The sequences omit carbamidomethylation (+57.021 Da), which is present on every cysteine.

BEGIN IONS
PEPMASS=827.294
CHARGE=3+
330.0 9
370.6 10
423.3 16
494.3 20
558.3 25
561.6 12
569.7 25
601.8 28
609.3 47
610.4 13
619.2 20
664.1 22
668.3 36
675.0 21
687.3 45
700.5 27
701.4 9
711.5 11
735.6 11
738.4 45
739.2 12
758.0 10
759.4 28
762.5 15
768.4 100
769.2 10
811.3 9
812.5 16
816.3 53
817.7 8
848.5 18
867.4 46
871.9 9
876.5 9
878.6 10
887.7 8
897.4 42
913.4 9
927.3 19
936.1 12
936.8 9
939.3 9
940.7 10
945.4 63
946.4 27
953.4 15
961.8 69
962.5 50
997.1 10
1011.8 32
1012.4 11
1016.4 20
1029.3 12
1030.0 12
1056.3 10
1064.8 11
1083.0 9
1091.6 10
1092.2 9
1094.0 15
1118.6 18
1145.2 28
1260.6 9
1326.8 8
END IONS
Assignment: AEEEVEEEAEDS[Phospho]DAEEDAEM[Oxidation]K [0.99]
Modified residues: phosphorylation on S12 and oxidation on M20; Chemical formula: C93H143N22O53PS; Theoretical neutral mass: 2478.8629 Da; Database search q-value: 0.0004; Neutral mass: 2478.860 Da; Order taken from the database: A1-E4, S12-A14, M20-K21
Peaks accounted for: 423.3 -> y3; 494.3 -> y4; 558.3 -> b5; 609.3 -> y5; 610.4 -> y5 13C; 668.3 -> y11²⁺; 687.3 -> b6; 738.4 -> y6; 739.2 -> y6 13C; 759.4 -> y13-H2O²⁺; 768.4 -> y13²⁺; 816.3 -> b7; 848.5 -> y15-H3PO4²⁺; 867.4 -> y7; 871.9 -> b15²⁺; 897.4 -> y15²⁺; 927.3 -> b8-H2O or b16-H2O²⁺; 945.4 -> b8; 946.4 -> b8 13C; 961.8 -> y16²⁺; 1011.8 -> y17²⁺; 1016.4 -> b9; 1029.3 -> b18²⁺; 1091.6 -> y19-H3PO4²⁺; 1094.0 -> b19²⁺; 1118.6 -> b20-H3PO4²⁺; 1260.6 -> b11

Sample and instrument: Recorded for this sample: organism: Chlamydomonas reinhardtii; material: cells; genotype: wild type; medium: photoautotrophic, nitrogen-deficient, air with 5% CO2. The peptides come from proteins digested with trypsin. Acquired on LTQ Orbitrap. The fragment scans are low resolution (about ±0.5 m/z).